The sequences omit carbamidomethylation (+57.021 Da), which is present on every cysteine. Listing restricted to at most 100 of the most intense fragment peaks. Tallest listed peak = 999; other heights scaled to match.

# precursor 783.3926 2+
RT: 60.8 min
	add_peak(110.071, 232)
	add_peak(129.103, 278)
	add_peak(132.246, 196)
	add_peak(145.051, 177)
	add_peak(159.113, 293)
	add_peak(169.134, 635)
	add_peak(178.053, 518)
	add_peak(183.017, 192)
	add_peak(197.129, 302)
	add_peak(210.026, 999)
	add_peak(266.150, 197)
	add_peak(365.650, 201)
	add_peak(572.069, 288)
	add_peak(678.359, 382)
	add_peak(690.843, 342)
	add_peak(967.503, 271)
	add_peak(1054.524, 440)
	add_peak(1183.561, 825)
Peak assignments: y5 at 678.359, y8 at 967.503, y9 at 1054.524, y10 at 1183.561, b3-H2O at 266.150, a2 at 159.113
Possible peptides:
1. SVPVESSTTP[Oxidation]LYNR - 35%

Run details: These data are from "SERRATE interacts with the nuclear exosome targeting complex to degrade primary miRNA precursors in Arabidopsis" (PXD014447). This one is from Arabidopsis thaliana. Digested with trypsin. Analysis was carried out on Q Exactive.